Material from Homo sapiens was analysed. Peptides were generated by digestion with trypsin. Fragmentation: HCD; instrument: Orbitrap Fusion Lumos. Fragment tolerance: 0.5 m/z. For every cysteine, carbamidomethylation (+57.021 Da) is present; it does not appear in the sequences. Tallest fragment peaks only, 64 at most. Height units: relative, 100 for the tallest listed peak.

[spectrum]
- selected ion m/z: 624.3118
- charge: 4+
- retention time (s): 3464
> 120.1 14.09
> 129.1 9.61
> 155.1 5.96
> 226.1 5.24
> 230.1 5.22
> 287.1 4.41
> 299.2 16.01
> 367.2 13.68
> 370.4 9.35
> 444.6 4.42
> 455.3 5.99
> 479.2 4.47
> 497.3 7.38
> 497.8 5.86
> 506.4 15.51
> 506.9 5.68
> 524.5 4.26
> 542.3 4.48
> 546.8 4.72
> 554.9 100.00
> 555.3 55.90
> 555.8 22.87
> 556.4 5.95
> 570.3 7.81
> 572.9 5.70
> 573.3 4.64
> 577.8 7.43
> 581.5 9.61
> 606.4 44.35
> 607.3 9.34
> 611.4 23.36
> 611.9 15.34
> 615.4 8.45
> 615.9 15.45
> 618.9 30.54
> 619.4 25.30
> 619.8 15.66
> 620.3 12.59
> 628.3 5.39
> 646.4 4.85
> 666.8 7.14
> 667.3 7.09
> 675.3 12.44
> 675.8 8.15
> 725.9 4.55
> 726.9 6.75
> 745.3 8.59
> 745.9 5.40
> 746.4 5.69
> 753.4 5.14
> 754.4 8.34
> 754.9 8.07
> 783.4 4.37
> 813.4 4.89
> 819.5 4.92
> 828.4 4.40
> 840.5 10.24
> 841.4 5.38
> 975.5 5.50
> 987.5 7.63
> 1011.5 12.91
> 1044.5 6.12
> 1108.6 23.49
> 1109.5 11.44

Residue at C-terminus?
R = arginine.

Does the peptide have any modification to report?
No, none.

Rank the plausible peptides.
KVAPQNDSFGTQLPPMHQQQSR
Probability correct: 99%

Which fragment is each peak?
646.4: y5, 783.4: y6, 1011.5: y8, 1108.6: y9, 554.9: y9++, 675.3: y11++, 725.9: y12++, 754.4: y13++, 581.5: y15+++, 299.2: b3, 524.5: b5, 753.4: b7, 840.5: b8, 987.5: b9, 1044.5: b10, 573.3: b11++, 506.4: b5-H2O or y8++, 745.3: b20+++ or y13-H2O++, 120.1: F immonium, 841.4: b8 13C, 1109.5: y9 13C

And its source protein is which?
Far upstream element-binding protein 1 (FUBP1, Q96AE4), residues 77 to 98.

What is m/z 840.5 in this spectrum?
The peak at m/z 840.5 belongs to b8, i.e. the first 8 residues (KVAPQNDS), charge 1+.